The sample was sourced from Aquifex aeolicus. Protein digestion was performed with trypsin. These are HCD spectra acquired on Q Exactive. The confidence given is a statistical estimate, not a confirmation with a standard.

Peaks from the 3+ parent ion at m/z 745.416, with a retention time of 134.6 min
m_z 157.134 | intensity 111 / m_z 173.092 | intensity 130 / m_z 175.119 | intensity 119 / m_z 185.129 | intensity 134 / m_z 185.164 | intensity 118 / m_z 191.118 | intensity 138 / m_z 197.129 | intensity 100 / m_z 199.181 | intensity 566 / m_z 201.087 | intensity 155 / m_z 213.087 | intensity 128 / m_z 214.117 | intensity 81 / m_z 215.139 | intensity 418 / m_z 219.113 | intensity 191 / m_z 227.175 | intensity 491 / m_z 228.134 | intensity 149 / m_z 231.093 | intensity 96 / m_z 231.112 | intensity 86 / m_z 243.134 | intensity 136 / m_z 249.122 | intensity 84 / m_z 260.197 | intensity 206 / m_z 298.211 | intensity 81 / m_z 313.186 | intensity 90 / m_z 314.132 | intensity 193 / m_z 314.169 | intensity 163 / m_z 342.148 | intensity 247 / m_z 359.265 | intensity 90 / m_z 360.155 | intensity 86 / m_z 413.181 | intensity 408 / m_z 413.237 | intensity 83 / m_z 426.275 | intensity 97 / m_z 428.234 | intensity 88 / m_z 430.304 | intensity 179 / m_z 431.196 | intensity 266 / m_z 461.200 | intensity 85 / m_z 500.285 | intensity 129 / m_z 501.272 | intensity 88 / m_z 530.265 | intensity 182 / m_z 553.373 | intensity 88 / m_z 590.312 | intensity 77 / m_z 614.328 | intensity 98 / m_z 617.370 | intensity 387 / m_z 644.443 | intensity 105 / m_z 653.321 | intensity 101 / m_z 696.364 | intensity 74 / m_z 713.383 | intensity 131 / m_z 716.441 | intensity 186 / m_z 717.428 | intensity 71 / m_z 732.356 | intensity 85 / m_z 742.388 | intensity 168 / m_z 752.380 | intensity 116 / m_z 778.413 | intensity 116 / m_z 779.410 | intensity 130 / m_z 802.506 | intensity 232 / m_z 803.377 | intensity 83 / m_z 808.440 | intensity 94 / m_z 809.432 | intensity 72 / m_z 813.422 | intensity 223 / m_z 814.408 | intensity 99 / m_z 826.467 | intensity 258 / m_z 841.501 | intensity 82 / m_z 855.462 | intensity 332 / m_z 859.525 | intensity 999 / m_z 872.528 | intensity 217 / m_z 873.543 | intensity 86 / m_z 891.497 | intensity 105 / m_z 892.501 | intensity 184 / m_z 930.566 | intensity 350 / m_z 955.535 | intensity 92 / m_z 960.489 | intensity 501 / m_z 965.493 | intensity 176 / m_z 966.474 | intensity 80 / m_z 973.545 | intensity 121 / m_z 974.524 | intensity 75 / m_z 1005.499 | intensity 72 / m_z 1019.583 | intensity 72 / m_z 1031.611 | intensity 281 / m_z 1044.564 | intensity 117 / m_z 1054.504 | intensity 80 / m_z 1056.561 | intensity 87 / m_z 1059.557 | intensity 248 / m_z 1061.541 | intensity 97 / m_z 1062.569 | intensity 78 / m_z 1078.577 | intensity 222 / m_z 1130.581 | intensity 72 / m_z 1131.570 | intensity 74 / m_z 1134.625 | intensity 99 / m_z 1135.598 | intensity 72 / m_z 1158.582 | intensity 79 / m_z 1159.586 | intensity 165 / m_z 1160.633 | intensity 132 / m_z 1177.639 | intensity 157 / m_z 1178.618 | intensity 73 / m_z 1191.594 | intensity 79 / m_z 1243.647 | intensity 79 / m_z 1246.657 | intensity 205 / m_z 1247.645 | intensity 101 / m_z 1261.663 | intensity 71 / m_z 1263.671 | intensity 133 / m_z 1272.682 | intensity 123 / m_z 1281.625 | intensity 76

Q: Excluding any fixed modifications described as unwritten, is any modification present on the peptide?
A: Negative.

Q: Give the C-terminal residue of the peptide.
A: Lysine, symbol K.

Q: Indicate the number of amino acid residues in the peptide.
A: 22 amino acid residues.

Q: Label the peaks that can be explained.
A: 260.197 y2+ +LK | 359.265 y3+ +V | 430.304 y4+ +A | 644.443 y6+ +TI | 802.506 y8+ +GT | 859.525 y9+ +G | 930.566 y10+ +A | 1031.611 y11+ +T | 227.175 b2+ +LL | 298.211 b3+ +A | 426.275 b4+ +Q | 713.383 b7+ +TEG | 826.467 b8+ +I | 973.545 b9+ +F | 841.501 y9-H2O+ | 960.489 y19-NH3++ | 696.364 b7-NH3+ | 809.432 b8-NH3+ | 955.535 b9-H2O+ | 1056.561 b10-H2O+ | 199.181 a2+ | 313.186 int LAQ

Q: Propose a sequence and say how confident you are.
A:
- LLAQTEGIFTETAGGTTIAVLK (secure)
Probable second peptide in the scan: EAIVINVVYDIDK, charge 2, m/z 745.91; its peaks: 201.087 b2+ | 314.169 b3+ | 413.237 b4+ | 752.380 y6+ | 965.493 y8+ | 1078.577 y9+